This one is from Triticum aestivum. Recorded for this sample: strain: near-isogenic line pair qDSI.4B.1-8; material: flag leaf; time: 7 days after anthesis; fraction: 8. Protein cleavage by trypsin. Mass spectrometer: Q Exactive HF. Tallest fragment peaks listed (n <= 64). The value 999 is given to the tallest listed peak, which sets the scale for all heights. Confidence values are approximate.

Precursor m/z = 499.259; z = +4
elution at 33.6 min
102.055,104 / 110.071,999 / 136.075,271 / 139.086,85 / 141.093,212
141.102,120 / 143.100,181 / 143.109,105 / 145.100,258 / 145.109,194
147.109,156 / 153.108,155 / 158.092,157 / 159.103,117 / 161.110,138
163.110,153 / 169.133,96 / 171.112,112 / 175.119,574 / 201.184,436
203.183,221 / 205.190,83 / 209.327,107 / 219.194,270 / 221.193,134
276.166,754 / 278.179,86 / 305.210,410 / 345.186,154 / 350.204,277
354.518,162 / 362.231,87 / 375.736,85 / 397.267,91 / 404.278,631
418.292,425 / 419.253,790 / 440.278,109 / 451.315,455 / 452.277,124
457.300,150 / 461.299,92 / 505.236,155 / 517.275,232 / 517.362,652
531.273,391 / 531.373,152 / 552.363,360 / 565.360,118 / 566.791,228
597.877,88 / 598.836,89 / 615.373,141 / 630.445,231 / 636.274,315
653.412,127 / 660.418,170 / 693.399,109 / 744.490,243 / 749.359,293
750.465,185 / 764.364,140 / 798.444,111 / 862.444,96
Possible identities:
#1 (itraq8)-NPVHN(deam)GHALLMNDTR - fairly high
Formula: C77[13C]7H136N27[15N]O26S; Share of listed intensity explained: 37%
Fragment matches:
175.119,y1
276.166,y2
505.236,y4
636.274,y5
749.359,y6
862.444,y7
419.253,b1
615.373,b3
531.273,b7(2+)
354.518,b7(3+)
566.791,b8(2+)
158.092,y1-NH3
110.071,H immonium
305.210,tag ion